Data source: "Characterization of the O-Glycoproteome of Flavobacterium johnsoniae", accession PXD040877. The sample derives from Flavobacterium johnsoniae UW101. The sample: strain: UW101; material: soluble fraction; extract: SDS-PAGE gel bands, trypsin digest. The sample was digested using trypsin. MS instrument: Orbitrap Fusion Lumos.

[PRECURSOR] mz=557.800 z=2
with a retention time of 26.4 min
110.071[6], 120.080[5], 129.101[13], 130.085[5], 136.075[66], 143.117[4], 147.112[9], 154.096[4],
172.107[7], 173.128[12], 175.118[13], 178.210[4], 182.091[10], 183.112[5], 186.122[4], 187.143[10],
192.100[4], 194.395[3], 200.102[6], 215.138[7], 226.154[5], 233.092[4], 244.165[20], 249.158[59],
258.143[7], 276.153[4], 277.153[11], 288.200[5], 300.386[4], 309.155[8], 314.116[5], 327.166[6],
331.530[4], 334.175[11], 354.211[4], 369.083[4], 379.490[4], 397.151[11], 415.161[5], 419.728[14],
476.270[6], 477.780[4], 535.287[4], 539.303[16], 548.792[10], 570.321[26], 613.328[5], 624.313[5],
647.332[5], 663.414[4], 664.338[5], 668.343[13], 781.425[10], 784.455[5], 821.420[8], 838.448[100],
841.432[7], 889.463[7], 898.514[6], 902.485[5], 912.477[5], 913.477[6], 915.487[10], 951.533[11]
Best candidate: YLGLENHIR (confidence 0.99)
Source protein: Periplasmic ligand-binding sensor protein (Fjoh_4178, A5FC75)
Protein positions: 549-557
Protein's organism: Flavobacterium johnsoniae
Precursor neutral mass: 1113.585 Da
Matched peaks: 838.45: y7, 136.08: imm Y, 249.16: a2, 539.30: y4, 419.73: y7++, 175.12: y1, 668.34: y5, 277.15: b2, 334.18: b3, 951.53: y8, 548.79: prec-H2O++, 781.43: y6, 821.42: y7-NH3, 476.27: y8++, 110.07: imm H, 288.20: y2